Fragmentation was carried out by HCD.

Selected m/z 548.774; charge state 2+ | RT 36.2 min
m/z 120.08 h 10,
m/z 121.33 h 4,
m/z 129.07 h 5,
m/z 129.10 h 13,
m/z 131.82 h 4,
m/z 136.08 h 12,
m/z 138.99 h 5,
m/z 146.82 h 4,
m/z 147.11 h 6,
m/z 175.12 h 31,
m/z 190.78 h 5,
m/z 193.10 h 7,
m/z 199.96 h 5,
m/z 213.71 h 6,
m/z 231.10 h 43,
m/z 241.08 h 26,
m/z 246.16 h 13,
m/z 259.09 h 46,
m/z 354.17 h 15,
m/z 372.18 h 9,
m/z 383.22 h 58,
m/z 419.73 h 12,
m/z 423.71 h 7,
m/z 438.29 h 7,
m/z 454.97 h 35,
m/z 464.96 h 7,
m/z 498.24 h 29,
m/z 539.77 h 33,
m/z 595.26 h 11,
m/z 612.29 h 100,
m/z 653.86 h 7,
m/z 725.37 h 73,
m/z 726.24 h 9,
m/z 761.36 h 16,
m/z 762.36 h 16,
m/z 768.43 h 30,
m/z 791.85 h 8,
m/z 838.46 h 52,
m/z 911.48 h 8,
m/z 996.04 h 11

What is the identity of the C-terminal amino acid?
R, arginine.

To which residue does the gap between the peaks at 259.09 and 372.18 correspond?
The interval measures 113.09 and matches leucine or isoleucine (L/I), residue mass 113.08.

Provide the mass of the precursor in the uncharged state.
(m/z − 1.00728) × 2 = 1095.533 Da.

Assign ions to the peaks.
{"y1+": 175.12, "a2+": 231.10, "b2-H2O+": 241.08, "y2+": 246.16, "b2+": 259.09, "b3-H2O+": 354.17, "b3+": 372.18, "y3+": 383.22, "y7++": 419.73, "y4+": 498.24, "prec-H2O++": 539.77, "y5-NH3+": 595.26, "y5+": 612.29, "y6+": 725.37, "y7+": 838.46}

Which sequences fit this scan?
1. EELLNDHAR | confident, 99%

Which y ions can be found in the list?
y1, y2, y3, y4, y5, y6 and y7.

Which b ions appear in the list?
b2 and b3.

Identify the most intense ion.
m/z: 612.29 | Ion: y5+ | Description: the last 5 residues (NDHAR), charge 1+

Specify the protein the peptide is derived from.
Sperm protein associated with the nucleus on the X chromosome A (SPANXA1, Q9NS26), residues 65 to 73 (other genes whose proteins hold it: 1).